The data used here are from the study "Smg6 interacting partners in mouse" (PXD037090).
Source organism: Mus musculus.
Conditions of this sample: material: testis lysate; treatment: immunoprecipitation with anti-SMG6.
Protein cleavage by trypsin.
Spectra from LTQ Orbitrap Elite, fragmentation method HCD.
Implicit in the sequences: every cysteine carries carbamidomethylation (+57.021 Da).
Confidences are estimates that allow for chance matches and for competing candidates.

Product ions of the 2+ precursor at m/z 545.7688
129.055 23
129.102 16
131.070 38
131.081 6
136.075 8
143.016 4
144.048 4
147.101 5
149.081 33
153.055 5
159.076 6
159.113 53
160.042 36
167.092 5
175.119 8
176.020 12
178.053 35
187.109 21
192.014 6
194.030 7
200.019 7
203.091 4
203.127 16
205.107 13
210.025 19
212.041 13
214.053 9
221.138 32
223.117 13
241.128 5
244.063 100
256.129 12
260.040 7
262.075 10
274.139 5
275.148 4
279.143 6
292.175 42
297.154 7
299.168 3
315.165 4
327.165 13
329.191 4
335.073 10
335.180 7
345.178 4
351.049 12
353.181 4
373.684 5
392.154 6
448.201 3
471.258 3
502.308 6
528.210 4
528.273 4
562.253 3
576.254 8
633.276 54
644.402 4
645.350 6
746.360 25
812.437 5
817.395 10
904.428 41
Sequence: SVSALGSCGPR
Reliability: very strong
Chemical formula: C43H75N15O16S
Precursor mass error: -0.6 ppm
Explained intensity: 29%
Backbone bonds with an ion: 7 of 10
Observed mass: 1089.523 Da
Order taken from the database: S1-V2, S7-C8, G9-P10
Assigned peaks: 633.276 y6; 159.113 a2; 904.428 y9; 746.360 y7; 187.109 b2; 327.165 b4-H2O; 256.129 b3-H2O; 817.395 y8; 576.254 y5; 175.119 y1; 274.139 b3; 373.684 y7²⁺; 329.191 y3; 345.178 b4